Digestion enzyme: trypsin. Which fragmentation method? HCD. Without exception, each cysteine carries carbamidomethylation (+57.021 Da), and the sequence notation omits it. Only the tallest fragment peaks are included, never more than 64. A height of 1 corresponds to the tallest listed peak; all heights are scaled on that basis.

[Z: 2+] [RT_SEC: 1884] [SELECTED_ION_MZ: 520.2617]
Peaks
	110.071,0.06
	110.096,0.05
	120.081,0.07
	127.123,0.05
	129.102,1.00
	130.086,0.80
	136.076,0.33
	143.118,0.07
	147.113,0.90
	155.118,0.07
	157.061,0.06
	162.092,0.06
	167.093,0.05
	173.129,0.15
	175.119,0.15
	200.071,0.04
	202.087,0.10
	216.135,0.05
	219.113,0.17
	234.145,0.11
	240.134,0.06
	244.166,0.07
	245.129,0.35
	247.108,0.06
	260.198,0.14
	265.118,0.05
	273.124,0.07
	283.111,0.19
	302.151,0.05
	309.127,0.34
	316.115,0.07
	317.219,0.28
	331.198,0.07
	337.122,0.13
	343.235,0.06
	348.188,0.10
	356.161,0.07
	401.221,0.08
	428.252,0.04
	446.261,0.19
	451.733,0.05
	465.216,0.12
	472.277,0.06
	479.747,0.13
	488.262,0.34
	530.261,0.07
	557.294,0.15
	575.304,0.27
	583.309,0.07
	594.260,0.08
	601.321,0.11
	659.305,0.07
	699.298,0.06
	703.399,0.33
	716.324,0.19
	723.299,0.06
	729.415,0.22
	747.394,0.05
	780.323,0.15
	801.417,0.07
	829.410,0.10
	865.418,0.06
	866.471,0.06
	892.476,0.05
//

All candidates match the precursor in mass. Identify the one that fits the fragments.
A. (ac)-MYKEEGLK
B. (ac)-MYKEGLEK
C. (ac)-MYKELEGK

Choice A, (ac)-MYKEEGLK. Matched b and y ion counts: 12 for A, 8 for B and 8 for C.

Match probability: 99%
Fragment matches:
  129.102 y1-H2O
  130.086 y1-NH3
  136.076 imm. Y
  147.113 y1
  260.198 y2
  309.127 a2
  316.115 int(EEG)
  317.219 y3
  337.122 b2
  428.252 y4-H2O
  446.261 y4
  465.216 b3
  557.294 y5-H2O
  575.304 y5
  594.260 b4
  703.399 y6
  723.299 b5
  780.323 b6
  866.471 y7